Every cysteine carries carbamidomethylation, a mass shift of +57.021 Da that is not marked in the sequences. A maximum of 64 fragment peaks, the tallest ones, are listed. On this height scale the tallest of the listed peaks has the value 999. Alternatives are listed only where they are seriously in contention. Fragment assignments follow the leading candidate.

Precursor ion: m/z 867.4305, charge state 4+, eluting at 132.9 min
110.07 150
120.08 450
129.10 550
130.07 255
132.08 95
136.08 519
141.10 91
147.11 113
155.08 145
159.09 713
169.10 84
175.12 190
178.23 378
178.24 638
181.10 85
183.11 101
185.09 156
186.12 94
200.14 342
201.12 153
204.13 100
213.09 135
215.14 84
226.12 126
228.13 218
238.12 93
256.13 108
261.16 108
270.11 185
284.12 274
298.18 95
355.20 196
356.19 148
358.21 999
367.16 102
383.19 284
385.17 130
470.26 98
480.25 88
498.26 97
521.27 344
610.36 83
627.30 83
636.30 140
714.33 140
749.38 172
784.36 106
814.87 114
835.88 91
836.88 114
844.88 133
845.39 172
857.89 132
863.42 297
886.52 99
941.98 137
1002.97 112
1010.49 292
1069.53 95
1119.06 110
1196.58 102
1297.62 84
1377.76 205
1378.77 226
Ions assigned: y4 = 358.21; imm(W) = 159.09; y1-H2O = 129.10; imm(Y) = 136.08; imm(F) = 120.08; y5 = 521.27; y8 = 863.42; y9 = 1010.49; PAD internal = 284.12; y7 = 749.38; y6 = 636.30; b18^2 = 941.98; PADT internal = 385.17; b2-NH3 = 226.12; y1 = 147.11; y3 = 261.16; y13-NH3^2 = 784.36; y10 = 1196.58; y2 = 204.13; b8 = 886.52; PADTL internal = 498.26; b28^3 = 1069.53; PSI internal = 298.18; y2-H2O = 186.12; y11 = 1297.62; PADTLE internal = 627.30
Proposed peptides:
- KNPSIFAKPADTLESPGEWTTWFNIDYPGGK - fairly confident
Modifications: none; Molecular formula: C161H232N38O48; Monoisotopic mass: 3465.6881 Da; Precursor mass error: +1.4 ppm; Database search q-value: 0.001

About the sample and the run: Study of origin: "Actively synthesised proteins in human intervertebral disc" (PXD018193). Sample from Homo sapiens. Sample conditions: material: nucleus pulposus; treatment: ex vivo explant culture with heavy arginine and lysine in hypoxia (1% oxygen); time: 7 days; medium: arginine- and lysine-free alpha-MEM with 10% dialysed FBS, Arg6 and Lys4. enzyme=trypsin. Tandem mass spectra were obtained on Orbitrap Fusion Lumos by means of HCD fragmentation.